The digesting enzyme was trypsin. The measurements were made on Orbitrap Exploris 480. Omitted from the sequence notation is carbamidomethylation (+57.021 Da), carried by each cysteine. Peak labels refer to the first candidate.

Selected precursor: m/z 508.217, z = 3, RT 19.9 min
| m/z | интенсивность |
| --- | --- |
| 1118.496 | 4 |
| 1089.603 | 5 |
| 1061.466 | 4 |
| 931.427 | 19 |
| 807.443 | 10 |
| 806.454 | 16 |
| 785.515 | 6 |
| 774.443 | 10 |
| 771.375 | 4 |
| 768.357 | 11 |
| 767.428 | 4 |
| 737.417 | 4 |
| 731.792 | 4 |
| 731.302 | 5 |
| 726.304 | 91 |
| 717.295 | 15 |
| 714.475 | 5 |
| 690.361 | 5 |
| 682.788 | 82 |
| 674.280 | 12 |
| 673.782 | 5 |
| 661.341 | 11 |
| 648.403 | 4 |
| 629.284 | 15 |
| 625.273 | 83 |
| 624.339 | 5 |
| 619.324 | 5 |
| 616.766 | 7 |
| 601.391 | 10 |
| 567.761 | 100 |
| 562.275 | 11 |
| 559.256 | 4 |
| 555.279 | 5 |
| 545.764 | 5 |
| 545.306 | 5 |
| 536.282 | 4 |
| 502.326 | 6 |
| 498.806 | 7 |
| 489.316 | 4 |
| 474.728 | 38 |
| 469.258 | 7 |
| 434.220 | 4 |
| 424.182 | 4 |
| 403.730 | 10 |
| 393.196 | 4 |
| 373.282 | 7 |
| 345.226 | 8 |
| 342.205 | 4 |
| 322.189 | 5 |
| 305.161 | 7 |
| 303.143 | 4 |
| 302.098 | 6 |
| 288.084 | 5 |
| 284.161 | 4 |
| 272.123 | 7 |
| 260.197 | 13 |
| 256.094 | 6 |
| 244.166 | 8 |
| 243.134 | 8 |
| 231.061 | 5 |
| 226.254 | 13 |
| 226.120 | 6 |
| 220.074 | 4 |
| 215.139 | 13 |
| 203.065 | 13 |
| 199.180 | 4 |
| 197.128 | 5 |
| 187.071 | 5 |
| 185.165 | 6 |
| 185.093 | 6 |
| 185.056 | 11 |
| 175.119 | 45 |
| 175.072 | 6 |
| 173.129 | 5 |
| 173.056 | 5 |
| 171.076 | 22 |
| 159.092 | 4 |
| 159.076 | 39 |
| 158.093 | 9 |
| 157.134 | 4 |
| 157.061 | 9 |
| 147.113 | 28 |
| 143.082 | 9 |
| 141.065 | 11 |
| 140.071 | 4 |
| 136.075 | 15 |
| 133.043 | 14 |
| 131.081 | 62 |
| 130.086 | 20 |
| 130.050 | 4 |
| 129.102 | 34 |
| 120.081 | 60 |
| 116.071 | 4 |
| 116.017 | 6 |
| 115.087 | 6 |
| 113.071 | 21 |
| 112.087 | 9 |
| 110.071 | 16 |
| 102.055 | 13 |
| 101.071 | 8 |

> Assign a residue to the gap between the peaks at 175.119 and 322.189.
It works out to 147.070, which fits phenylalanine (F) (residue mass 147.068).

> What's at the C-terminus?
That is arginine (R).

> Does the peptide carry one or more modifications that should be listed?
No modification to report.

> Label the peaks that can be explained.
{"y1": 175.119, "y2": 322.189, "y3": 469.258, "y4": 629.284, "y5++": 393.196, "y6++": 474.728, "y8++": 567.761, "y9++": 625.273, "y10++": 682.788, "y11++": 726.304, "b2": 159.076, "y1-NH3": 158.093, "y2-NH3": 305.161, "y5-NH3": 768.357, "y6-NH3": 931.427, "y9-NH3++": 616.766, "y10-H2O++": 673.782, "y10-NH3++": 674.280, "y11-H2O++": 717.295, "b2-H2O": 141.065, "b3-H2O": 256.094, "a2": 131.081, "internal DG": 173.056, "internal SD-CO": 175.072, "internal SD-H2O": 185.056, "internal GE": 187.071, "internal SD": 203.065, "internal DD": 231.061, "internal DDG": 288.084, "internal DGE": 302.098, "imm(E)": 102.055, "imm(R-NH3)": 112.087, "imm(F)": 120.081, "imm(C(cam))": 133.043, "imm(Y)": 136.075}

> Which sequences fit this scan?
ASDDGEYRCFFR - secure

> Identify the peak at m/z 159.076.
Peak m/z 159.076 -> b2: the first 2 residues (AS), charge 1+.

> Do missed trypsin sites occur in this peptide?
After R8; 1 in total.